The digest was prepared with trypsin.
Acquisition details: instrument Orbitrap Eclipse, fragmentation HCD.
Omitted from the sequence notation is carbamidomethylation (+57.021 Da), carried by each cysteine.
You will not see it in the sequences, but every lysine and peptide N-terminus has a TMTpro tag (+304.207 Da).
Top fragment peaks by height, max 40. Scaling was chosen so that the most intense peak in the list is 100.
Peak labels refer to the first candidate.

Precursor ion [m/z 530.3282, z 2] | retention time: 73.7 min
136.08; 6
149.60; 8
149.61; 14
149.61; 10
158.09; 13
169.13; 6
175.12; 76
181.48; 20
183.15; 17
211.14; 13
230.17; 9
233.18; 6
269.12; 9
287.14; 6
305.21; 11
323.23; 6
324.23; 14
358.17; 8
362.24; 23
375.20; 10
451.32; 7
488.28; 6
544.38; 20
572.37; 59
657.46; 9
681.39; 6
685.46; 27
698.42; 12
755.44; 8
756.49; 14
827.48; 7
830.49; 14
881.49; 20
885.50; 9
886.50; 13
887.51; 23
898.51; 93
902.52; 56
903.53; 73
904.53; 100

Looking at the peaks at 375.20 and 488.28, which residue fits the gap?
Observed 113.08, residue mass 113.08, matched to leucine or isoleucine (L/I).

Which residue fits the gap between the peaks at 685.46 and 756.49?
Spacing 71.03 -> alanine (A), residue mass 71.04.

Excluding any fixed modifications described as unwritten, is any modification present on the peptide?
Nope.

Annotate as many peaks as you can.
* 175.12 = y1 +R
* 375.20 = y3 +AE
* 488.28 = y4 +L
* 698.42 = y6 +PL
* 362.24 = b1 +G
* 572.37 = b3 +PL
* 685.46 = b4 +L
* 756.49 = b5 +A
* 158.09 = y1-NH3
* 287.14 = y2-NH3
* 358.17 = y3-NH3
* 681.39 = y6-NH3
* 544.38 = a3
* 657.46 = a4
* 324.23 = int. PLL
* 305.21 = whole tag

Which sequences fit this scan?
GPLLAER (confident, 99%)

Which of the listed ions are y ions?
y1, y3, y4 and y6.